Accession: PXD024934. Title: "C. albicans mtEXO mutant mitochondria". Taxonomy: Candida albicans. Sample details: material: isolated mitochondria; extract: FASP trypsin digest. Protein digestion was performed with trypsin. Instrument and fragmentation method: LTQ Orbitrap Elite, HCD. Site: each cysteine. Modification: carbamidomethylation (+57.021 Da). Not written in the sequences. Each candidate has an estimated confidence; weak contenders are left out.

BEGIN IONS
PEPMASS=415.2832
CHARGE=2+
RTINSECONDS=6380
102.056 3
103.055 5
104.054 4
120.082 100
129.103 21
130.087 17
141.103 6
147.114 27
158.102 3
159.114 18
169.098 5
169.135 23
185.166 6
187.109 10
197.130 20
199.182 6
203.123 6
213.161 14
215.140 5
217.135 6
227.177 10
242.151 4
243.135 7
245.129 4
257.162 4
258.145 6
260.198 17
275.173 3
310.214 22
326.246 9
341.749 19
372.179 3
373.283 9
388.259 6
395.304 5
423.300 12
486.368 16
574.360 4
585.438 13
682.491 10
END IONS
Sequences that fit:
* FPVLLLK | confident, 99%
Mods: none; Explained intensity: 78%; Bonds covered: 6 of 6; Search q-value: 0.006; Organism: Candida albicans; Observed mass: 828.552 Da; Residues the ladder does not order: none
Labelled peaks: y1 147.11, y2 260.20, y3 373.28, y4 486.37, y5 585.44, y6 682.49, y6 2+ 341.75, b2 245.13, y1-H2O 129.10, y1-NH3 130.09, a2 217.14, int. PV-CO 169.14, int. VL-CO 185.17, int. PV 197.13, int. LL-CO 199.18, int. VL 213.16, int. LL 227.18, int. PVL 310.21, int. VLL 326.25, int. PVLL 423.30, Imm-F 120.08